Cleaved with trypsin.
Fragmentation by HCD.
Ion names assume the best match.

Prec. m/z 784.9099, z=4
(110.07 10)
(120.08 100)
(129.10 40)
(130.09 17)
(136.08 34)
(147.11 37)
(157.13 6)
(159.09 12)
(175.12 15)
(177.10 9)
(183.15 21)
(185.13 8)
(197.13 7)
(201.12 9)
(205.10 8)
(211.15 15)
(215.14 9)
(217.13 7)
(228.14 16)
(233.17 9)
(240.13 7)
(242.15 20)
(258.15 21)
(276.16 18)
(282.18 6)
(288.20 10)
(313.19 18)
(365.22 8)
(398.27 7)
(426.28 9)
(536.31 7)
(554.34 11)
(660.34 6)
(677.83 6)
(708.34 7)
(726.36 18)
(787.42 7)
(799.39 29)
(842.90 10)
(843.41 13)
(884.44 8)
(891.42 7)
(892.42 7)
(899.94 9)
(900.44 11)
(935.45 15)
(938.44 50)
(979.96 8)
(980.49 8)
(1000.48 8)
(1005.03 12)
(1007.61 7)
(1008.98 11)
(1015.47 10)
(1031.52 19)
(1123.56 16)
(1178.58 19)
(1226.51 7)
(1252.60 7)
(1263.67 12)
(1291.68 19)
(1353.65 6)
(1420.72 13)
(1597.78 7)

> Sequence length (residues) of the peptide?
Its length is 30 residues.

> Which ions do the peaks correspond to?
175.12  y1 +R
726.36  y6
938.44  y8 +PN[+0.9840]
1123.56  y10 +GK
1252.60  y11 +E
1353.65  y12 +T
1597.78  y14 +PF
799.39  y14^2
842.90  y15^2 +S
899.94  y16^2 +N
935.45  y17^2 +A
1008.98  y18^2 +F
242.15  b3 +AGL
313.19  b4 +A
426.28  b5 +L
554.34  b6 +Q
1007.61  b11
708.34  y6-H2O
891.42  y16-NH3^2
1000.48  y18-NH3^2
1178.58  y22-NH3^2
536.31  b6-H2O
157.13  internal-LA-CO
183.15  internal-PI-CO
185.13  internal-LA
201.12  internal-LS
211.15  internal-PI
282.18  internal-PIA
660.34  internal-PFTEGK
120.08  immonium F
136.08  immonium Y
900.44  y16^2 isotope

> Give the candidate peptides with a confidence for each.
* AGLALQPIATALFANSPFTEGKPN[+0.9840]GYLSMR (near certain)